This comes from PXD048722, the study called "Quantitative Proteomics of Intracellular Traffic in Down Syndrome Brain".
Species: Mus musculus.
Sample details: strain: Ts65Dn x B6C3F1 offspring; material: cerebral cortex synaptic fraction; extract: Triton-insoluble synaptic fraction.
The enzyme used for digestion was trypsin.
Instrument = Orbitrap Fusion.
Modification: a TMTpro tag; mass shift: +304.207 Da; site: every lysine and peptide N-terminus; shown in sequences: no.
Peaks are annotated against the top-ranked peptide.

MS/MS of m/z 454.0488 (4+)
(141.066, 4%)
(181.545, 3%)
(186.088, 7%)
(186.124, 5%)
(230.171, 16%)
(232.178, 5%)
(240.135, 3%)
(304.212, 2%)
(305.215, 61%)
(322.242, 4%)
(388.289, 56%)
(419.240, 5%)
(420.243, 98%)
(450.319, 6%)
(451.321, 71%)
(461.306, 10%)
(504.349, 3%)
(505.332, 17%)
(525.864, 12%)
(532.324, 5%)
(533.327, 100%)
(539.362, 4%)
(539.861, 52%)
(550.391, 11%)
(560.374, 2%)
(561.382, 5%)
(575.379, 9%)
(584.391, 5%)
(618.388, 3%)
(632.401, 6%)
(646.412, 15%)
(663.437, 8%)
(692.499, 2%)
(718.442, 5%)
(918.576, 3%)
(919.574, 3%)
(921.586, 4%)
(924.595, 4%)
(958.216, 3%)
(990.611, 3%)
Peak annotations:
186.088,int. AN
305.215,intact tag
420.243,b1
451.321,y1
504.349,int. KA
505.332,a2
533.327,b2
539.861,b4(2+)
550.391,y2
575.379,b5(2+)
584.391,y5(2+)
618.388,int. KAN
632.401,b6(2+)
646.412,b3
718.442,y4-17
Best hit: DLLKANVK (secure)
Modifications: only the fixed ones | Elemental formula: C64[13C]21H148N14[15N]6O21 | Theoretical neutral mass: 1812.1655 Da | Intensity explained: 72% | Cleavages seen: 7 of 7 | Source protein: Malate dehydrogenase, cytoplasmic (Mdh1, P14152) | Organism: Mus musculus | Measured neutral mass: 1812.166 Da | Residues whose order the peaks leave open: none